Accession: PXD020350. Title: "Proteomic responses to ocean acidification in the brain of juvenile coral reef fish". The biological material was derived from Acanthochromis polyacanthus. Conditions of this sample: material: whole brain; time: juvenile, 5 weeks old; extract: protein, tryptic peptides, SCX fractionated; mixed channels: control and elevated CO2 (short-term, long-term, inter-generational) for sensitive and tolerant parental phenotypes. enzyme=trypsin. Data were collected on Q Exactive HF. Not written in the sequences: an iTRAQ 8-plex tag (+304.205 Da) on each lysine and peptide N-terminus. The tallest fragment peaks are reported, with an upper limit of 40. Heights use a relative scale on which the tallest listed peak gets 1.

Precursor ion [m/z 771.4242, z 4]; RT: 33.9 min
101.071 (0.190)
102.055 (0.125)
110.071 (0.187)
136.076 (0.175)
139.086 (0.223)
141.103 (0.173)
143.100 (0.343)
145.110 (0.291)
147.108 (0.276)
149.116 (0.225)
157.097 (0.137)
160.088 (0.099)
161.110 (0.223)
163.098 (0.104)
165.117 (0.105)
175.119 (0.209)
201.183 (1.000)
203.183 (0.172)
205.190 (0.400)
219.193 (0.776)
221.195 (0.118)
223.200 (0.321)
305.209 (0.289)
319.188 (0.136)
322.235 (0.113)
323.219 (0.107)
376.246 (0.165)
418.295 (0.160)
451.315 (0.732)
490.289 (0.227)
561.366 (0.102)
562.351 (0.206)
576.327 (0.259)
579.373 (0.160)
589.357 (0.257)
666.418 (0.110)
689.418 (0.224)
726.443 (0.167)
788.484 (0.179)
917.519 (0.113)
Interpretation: AAEIVEQLESTTSDYEKEK (prob. 0.90)
Chemical formula: C113[13C]21H220N31[15N]3O47; Calculated monoisotopic mass: 3081.6486 Da; Precursor error: +6.2 ppm; Matched intensity: 28%; Bonds covered: 6 of 18; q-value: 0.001; Order taken from the database: A2-E3, Q7-E18
Peak labels:
ion	m/z
immonium Q	101.071
immonium E	102.055
immonium Y	136.076
tag ion	305.209
b1	376.246
y1	451.315
y2-H2O	562.351
b3	576.327
b4	689.418
b5	788.484
b6	917.519